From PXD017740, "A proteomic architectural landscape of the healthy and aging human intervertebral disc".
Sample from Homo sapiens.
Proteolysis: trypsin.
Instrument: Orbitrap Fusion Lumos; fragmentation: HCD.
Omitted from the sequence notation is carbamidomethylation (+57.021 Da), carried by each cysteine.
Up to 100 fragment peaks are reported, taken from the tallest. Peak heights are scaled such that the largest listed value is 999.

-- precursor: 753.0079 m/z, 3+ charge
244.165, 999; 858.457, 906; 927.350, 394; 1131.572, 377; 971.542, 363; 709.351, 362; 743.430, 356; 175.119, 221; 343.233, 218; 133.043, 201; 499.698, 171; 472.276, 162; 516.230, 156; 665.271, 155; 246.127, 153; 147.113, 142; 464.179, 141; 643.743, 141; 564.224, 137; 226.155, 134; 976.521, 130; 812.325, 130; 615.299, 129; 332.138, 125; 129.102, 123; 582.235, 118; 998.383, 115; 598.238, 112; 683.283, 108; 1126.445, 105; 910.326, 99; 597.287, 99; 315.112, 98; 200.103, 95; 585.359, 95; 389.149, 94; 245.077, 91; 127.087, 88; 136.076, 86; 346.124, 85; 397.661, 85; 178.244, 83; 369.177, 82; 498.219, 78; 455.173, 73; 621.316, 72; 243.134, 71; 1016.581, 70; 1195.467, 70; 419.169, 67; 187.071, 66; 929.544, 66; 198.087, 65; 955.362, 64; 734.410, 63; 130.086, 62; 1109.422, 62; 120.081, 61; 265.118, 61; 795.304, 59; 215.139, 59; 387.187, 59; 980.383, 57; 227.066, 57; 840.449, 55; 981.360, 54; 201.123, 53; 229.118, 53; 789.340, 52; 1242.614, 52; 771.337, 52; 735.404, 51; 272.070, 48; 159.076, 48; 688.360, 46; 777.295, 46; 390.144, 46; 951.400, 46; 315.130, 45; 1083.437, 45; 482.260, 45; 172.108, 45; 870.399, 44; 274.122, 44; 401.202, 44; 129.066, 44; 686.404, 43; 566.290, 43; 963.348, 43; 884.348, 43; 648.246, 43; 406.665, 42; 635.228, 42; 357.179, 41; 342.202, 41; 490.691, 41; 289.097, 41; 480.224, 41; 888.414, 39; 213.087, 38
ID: [+43.0058]-KCSYTEDAQCIDGTIEVPK, 85%
PTMs: carbamylation on the N-terminus | Matched intensity: 75% | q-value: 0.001 | Protein match: Beta-2-glycoprotein 1 (APOH, P02749) | Position in protein: 306-324 | Measured neutral mass: 2256.002 Da
Fragment matches:
- y1-H2O+, 129.102
- y1-NH3+, 130.086
- immonium C(cam), 133.043
- immonium Y, 136.076
- y1+, 147.113
- int GT, 159.076
- b1+, 172.108
- int DA, 187.071
- int AQ, 200.103
- int ID-CO, 201.123
- int TI, 215.139
- y2-H2O+, 226.155
- int ED-H2O, 227.066
- int ID, 229.118
- int IE, 243.134
- y2+, 244.165
- int ED, 245.077
- int CI-CO, 246.127
- int YT, 265.118
- int CI, 274.122
- int QC, 289.097
- b2-NH3+, 315.112
- int DAQ, 315.130
- b2+, 332.138
- int IEV, 342.202
- y3+, 343.233
- int TED, 346.124
- int IDGT, 387.187
- int CID, 389.149
- b6-H2O++, 397.661
- int GTIE, 401.202
- b6++, 406.665
- b3+, 419.169
- b7-H2O++, 455.173
- b7++, 464.179
- y4+, 472.276
- b8-H2O++, 490.691
- b8++, 499.698
- b4-H2O+, 564.224
- y10++, 566.290
- b4+, 582.235
- y5+, 585.359
- y11-H2O++, 621.316
- b10-NH3++, 635.228
- b10++, 643.743
- b5-H2O+, 665.271
- b5+, 683.283
- y6+, 686.404
- y7+, 743.430
- b6-NH3+, 795.304
- b6+, 812.325
- y8-H2O+, 840.449
- y8+, 858.457
- b7-NH3+, 910.326
- b7+, 927.350
- y9+, 971.542
- b8-H2O+, 980.383
- b8-NH3+, 981.360
- b8+, 998.383
- b9-NH3+, 1109.422
- b9+, 1126.445
- y10+, 1131.572
- y11-NH3+, 1242.614